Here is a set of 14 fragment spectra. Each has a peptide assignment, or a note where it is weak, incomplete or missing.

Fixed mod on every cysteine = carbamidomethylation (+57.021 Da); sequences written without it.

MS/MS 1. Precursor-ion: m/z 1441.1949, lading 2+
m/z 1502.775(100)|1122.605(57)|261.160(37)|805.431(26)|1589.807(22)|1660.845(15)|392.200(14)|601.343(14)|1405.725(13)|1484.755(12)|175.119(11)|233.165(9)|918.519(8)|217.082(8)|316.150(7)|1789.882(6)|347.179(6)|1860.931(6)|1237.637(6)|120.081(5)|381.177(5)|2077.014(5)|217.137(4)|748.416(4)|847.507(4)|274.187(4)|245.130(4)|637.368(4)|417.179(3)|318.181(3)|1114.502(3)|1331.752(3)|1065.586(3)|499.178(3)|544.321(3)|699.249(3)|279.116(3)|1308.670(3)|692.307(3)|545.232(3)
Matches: {"LFMIGDGATDAEASPPADGFIGFGGNVVR": 0.99}
Calculated mass: 2880.3752 Da; Order not shown by the fragments: L1-F2, I4-A8, T9-D10, G25-V27
Fragment ions: 120.081 imm. F, 175.119 y1+, 217.082 internal-TD, 217.137 internal-MI-CO, 233.165 a2+, 245.130 internal-MI, 261.160 b2+, 274.187 y2+, 279.116 internal-FM, 318.181 internal-GFI, 381.177 internal-PPAD, 392.200 b3+, 417.179 internal-MIGD, 544.321 y5+, 601.343 y6+, 748.416 y7+, 805.431 y8+, 918.519 y9+, 1065.586 y10+, 1122.605 y11+, 1237.637 y12+, 1308.670 y13+, 1405.725 y14+, 1484.755 y15-H2O+, 1502.775 y15+, 1589.807 y16+, 1660.845 y17+, 1789.882 y18+, 1860.931 y19+, 2077.014 y21+

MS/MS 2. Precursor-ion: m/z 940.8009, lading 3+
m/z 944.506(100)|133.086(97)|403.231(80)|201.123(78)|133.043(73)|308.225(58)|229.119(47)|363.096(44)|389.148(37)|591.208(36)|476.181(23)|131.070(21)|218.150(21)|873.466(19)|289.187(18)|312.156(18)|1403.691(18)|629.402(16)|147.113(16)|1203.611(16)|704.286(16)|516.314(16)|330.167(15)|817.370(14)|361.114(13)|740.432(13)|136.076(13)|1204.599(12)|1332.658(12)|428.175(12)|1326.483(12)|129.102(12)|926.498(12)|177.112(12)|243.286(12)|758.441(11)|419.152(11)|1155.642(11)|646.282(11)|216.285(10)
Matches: no confident match

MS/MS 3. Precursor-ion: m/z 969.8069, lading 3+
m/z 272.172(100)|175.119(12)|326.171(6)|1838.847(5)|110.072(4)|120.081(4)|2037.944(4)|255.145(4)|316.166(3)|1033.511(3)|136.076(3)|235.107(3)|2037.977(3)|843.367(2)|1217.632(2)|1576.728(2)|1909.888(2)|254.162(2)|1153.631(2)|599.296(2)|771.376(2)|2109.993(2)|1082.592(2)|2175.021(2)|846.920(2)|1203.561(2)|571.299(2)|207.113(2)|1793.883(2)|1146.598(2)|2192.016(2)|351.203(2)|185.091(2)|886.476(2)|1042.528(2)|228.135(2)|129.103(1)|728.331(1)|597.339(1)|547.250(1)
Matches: {"FSVQHEDFGRPLYFDAQATTPIDPR": 0.99}
Calculated mass: 2906.3988 Da; Order not shown by the fragments: F1-S2, V3-H5, F8-R10, P11-Y13, F14-D15, A18-T20, P21-D23
Fragment ions: 110.072 imm. H, 120.081 imm. F, 136.076 imm. Y, 175.119 y1+, 207.113 a2+, 228.135 internal-VQ, 235.107 b2+, 254.162 y2-H2O+, 255.145 y2-NH3+, 272.172 y2+, 316.166 b3-H2O+, 326.171 internal-PID, 571.299 a5+, 597.339 y5+, 599.296 b5+, 728.331 b6+, 843.367 b7+, 1203.561 b10+, 1576.728 b13+, 1838.847 b15+, 1909.888 b16+, 2037.944 b17+, 2192.016 b19-H2O+

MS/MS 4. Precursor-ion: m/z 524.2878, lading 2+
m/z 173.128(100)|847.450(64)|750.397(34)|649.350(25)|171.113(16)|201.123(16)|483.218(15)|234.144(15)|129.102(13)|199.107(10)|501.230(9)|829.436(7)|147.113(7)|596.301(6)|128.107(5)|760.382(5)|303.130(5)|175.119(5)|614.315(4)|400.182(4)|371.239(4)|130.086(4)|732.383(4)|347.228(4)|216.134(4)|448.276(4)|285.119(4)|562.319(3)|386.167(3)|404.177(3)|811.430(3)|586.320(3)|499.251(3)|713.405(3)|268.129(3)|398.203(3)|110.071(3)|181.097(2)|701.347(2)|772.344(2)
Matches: {"TVPTSNTISK": 0.99}
Calculated mass: 1046.5608 Da; Order not shown by the fragments: T1-V2
Fragment ions: 129.102 y1-H2O+, 130.086 y1-NH3+, 147.113 y1+, 171.113 internal-PT-CO, 173.128 a2+, 181.097 internal-PT-H2O, 199.107 internal-PT, 201.123 b2+, 216.134 y2-H2O+, 234.144 y2+, 285.119 internal-TSN-H2O, 303.130 internal-TSN, 347.228 y3+, 400.182 internal-PTSN, 404.177 internal-TSNT, 448.276 y4+, 501.230 internal-PTSNT, 562.319 y5+, 614.315 internal-PTSNTI, 649.350 y6+, 701.347 b7+, 732.383 y7-H2O+, 750.397 y7+, 829.436 y8-H2O+, 847.450 y8+

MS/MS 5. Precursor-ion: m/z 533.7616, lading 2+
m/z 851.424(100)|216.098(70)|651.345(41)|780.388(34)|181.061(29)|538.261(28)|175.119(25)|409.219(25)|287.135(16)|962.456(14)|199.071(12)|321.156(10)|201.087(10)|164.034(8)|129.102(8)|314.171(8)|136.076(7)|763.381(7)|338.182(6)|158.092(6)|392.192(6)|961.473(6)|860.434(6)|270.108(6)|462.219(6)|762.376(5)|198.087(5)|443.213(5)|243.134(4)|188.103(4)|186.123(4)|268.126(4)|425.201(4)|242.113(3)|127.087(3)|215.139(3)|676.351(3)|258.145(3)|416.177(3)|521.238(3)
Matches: {"SQAEIEAYR": 0.99}
Calculated mass: 1065.5091 Da; Order not shown by the fragments: S1-Q2
Fragment ions: 136.076 imm. Y, 158.092 y1-NH3+, 175.119 y1+, 188.103 a2+, 198.087 b2-H2O+, 199.071 b2-NH3+, 201.087 internal-AE, 215.139 internal-EI-CO, 216.098 b2+, 243.134 internal-EI, 270.108 b3-NH3+, 287.135 b3+, 314.171 internal-AEI, 321.156 y2-NH3+, 338.182 y2+, 392.192 y3-NH3+, 409.219 y3+, 416.177 b4+, 443.213 internal-AEIE, 521.238 y4-NH3+, 538.261 y4+, 651.345 y5+, 762.376 y6-H2O+, 780.388 y6+, 851.424 y7+, 961.473 y8-H2O+, 962.456 y8-NH3+

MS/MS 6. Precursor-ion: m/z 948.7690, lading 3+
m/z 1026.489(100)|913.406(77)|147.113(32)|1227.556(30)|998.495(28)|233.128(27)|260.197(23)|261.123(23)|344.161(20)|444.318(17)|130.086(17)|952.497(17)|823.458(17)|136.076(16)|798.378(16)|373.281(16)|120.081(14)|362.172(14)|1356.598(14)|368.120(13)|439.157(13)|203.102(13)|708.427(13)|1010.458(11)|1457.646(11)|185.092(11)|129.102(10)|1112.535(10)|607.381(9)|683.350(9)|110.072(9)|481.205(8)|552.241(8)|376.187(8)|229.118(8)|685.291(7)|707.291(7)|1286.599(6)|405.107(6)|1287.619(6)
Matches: {"IDFVAHDDIPYTTEDCEDTYALIK": 0.99}
Calculated mass: 2843.2848 Da; Order not shown by the fragments: I1-D2, V4-H6, P10-Y11
Fragment ions: 110.072 imm. H, 120.081 imm. F, 129.102 y1-H2O+, 130.086 y1-NH3+, 136.076 imm. Y, 147.113 y1+, 185.092 internal-TT-H2O, 203.102 internal-TT, 229.118 b2+, 233.128 internal-PY-CO, 260.197 y2+, 261.123 internal-PY, 362.172 internal-DFV, 368.120 internal-HDD, 373.281 y3+, 376.187 b3+, 405.107 internal-EDC, 439.157 internal-AHDD, 444.318 y4+, 481.205 internal-HDDI, 607.381 y5+, 683.350 b6+, 707.291 internal-PYTTED, 708.427 y6+, 798.378 b7+, 823.458 y7+, 913.406 b8+, 952.497 y8+, 998.495 a9+, 1026.489 b9+, 1112.535 y9+, 1227.556 y10+, 1286.599 b11+, 1356.598 y11+, 1457.646 y12+

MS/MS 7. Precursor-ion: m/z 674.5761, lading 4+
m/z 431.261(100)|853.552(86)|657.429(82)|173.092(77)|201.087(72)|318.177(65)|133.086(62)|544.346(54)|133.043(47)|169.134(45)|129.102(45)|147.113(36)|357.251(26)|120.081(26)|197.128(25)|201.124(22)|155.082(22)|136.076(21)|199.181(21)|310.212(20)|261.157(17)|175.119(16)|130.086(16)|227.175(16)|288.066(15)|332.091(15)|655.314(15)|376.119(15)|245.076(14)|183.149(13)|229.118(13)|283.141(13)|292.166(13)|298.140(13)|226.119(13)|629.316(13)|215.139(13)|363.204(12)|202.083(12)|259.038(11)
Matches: unidentified

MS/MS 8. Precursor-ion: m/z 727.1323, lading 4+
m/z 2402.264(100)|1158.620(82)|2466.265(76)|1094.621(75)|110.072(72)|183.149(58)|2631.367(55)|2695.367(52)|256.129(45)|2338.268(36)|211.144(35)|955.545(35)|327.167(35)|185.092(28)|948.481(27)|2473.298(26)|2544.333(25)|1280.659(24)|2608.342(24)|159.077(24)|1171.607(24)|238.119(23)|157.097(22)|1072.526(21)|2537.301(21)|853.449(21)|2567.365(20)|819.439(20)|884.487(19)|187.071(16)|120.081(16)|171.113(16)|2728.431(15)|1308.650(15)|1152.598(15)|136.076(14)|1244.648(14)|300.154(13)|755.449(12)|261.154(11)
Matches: {"LPSAAPAGAERPVFM[Oxidation]VHPIEGVVEM[Oxidation]LR": 0.90}
Calculated mass: 2904.4990 Da; Order not shown by the fragments: L1-P2, P6-H17, P18-I19, G21-R27
Fragment ions: 110.072 imm. H, 120.081 imm. F, 183.149 a2+, 211.144 b2+, 238.119 internal-PSA-H2O, 256.129 internal-PSA, 300.154 internal-IEG, 327.167 internal-PSAA, 819.439 y7+, 884.487 y8-CH4SO+, 948.481 y8+, 1094.621 y10-CH4SO+, 1158.620 y10+, 2402.264 y22-CH4SO+, 2466.265 y22+, 2473.298 y23-CH4SO+, 2537.301 y23+, 2544.333 y24-CH4SO+, 2608.342 y24+, 2631.367 y25-CH4SO+, 2695.367 y25+, 2728.431 y26-CH4SO+

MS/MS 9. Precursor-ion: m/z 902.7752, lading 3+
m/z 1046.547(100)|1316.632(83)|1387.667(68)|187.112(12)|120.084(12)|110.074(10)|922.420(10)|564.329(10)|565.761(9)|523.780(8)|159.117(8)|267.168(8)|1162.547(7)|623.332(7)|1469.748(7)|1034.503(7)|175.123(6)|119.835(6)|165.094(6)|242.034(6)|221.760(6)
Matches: unidentified

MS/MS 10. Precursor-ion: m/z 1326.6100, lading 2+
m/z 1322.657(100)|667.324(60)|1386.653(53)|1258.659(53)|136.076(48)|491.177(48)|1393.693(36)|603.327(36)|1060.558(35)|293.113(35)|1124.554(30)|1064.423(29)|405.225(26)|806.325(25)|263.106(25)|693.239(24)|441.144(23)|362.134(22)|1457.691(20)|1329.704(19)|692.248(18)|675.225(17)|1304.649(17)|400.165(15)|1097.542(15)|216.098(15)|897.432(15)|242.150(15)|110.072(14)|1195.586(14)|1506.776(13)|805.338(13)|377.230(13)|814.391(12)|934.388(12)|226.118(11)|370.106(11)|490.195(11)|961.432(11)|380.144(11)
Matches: none found

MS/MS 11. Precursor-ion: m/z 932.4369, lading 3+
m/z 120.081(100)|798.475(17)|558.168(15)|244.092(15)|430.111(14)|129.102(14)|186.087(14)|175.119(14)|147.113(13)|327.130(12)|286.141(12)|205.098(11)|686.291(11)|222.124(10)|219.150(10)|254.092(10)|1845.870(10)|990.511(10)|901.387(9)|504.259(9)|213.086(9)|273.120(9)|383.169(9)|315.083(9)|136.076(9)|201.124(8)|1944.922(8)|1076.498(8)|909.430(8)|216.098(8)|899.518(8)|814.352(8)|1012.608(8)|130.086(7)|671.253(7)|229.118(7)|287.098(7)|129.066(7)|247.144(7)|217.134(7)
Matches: none found

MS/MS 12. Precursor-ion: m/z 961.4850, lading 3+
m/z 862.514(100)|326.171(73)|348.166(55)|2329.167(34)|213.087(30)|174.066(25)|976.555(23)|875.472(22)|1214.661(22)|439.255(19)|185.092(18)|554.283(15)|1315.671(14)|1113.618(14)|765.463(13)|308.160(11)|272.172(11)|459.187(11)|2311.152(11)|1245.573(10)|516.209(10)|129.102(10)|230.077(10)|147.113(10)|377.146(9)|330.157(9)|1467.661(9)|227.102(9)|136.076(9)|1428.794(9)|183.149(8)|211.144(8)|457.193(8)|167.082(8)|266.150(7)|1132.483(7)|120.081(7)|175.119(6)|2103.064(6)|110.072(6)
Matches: {"DPLLDPETESEVETITHNPPPSLVPR": 0.99}
Calculated mass: 2881.4345 Da; Order not shown by the fragments: D1-P2, P6-E7, T8-E13, T14-I15, P20-V24
Fragment ions: 110.072 imm. H, 175.119 y1+, 183.149 internal-PL-CO, 185.092 a2+, 211.144 internal-PL, 213.087 b2+, 227.102 internal-PE, 272.172 y2+, 308.160 b3-H2O+, 326.171 b3+, 439.255 b4+, 457.193 internal-PETE, 554.283 b5+, 765.463 y7+, 862.514 y8+, 976.555 y9+, 1113.618 y10+, 1214.661 y11+, 1428.794 y13+, 2103.064 y19+, 2311.152 y21-H2O+, 2329.167 y21+

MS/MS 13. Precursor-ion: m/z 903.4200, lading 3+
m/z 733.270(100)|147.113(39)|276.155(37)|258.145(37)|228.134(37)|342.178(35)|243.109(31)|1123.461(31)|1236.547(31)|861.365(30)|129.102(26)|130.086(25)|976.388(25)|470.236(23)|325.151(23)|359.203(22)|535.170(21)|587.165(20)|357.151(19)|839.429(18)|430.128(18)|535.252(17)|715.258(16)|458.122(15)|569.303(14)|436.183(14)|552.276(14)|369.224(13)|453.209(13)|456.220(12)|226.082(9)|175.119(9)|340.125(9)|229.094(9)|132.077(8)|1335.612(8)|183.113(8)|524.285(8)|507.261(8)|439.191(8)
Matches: unidentified

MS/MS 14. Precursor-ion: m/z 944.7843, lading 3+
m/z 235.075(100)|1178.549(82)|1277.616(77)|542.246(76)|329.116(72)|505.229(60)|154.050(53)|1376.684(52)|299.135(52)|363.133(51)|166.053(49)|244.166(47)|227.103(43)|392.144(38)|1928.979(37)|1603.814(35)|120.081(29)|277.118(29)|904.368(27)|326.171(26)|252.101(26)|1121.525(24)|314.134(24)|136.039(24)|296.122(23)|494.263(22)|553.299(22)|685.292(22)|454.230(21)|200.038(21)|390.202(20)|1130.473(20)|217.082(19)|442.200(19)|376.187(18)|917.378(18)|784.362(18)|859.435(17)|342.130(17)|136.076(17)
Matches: {"SM[Oxidation]QPSELDPEVGAVVVGFDEHVSYPK": 0.90}
Calculated mass: 2831.3324 Da; Order not shown by the fragments: S1-M2, P4-D8, P9-E10, G12-V14, F18-D19, E20-V22, S23-Y24, P25-K26
Fragment ions: 120.081 imm. F, 136.076 imm. Y, 217.082 internal-SE, 227.103 internal-PE, 235.075 b2+, 244.166 y2+, 296.122 internal-PSE-H2O, 299.135 b3-CH4SO+, 314.134 internal-PSE, 326.171 internal-LDP, 342.130 internal-DPE, 363.133 b3+, 390.202 y3-NH3+, 392.144 internal-FDE, 454.230 internal-PEVGA, 494.263 y4+, 542.246 internal-PSELD, 553.299 internal-PEVGAV, 859.435 y7+, 904.368 b8+, 1121.525 y9+, 1130.473 b10+, 1178.549 y10+, 1277.616 y11+, 1376.684 y12+, 1603.814 y15+, 1928.979 y18+

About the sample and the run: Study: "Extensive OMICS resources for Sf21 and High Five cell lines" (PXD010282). The study's record names Spodoptera frugiperda and Trichoplusia ni. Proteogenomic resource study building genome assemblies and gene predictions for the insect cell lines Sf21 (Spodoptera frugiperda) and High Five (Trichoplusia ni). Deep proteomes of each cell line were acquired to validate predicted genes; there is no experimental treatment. Proteins were digested with trypsin. Processing: isotope clusters collapsed and converted to charge 1; other peaks left as measured.